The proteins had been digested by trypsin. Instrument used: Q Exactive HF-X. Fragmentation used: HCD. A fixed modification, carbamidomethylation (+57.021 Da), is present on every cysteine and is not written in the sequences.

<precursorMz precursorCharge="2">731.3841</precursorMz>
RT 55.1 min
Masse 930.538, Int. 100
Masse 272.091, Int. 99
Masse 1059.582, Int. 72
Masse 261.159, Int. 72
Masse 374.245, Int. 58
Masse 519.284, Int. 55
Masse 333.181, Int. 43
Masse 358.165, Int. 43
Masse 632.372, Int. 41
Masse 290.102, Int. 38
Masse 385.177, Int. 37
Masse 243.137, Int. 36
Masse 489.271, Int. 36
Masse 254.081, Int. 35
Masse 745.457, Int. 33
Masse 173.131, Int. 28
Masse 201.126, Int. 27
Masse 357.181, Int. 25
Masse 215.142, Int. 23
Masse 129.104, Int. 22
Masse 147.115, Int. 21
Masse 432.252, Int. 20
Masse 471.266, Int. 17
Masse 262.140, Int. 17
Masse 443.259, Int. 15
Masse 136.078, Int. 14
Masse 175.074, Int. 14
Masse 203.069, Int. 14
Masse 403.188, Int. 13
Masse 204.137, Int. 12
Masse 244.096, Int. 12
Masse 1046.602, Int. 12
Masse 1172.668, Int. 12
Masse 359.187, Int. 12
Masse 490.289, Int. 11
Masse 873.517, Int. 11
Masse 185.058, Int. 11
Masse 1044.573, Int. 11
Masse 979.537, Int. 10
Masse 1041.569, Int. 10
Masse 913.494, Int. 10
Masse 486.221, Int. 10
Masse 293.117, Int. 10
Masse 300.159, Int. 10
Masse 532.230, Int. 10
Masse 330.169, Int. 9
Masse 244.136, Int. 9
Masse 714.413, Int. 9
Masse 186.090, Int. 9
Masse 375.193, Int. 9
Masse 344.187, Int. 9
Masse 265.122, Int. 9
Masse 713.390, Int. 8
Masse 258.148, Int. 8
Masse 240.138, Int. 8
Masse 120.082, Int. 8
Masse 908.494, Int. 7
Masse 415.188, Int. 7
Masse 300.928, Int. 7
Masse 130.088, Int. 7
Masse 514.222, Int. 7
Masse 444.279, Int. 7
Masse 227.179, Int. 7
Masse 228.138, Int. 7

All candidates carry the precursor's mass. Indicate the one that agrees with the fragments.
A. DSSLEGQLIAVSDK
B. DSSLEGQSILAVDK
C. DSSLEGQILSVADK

C, namely DSSLEGQILSVADK. Number of matched b and y ions: 13 for A, 12 for B and 15 for C.

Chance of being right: 99%
Annotation:
y1-H2O	129.104
y1-NH3	130.088
y1	147.115
int SL-CO	173.131
a2	175.074
b2-H2O	185.058
int GQ	186.090
int SL	201.126
b2	203.069
int LE-CO	215.142
int IL	227.179
int SVA-H2O	240.138
int LE	243.137
y2-H2O	244.136
int SVA	258.148
y2	262.140
b3-H2O	272.091
b3	290.102
int LEG	300.159
int SLE	330.169
y3	333.181
a4	375.193
b4-H2O	385.177
b4	403.188
y4	432.252
b5-H2O	514.222
y5	519.284
b5	532.230
y6	632.372
y7	745.457
y8	873.517
y9	930.538
y10-H2O	1041.569
y10	1059.582
y11	1172.668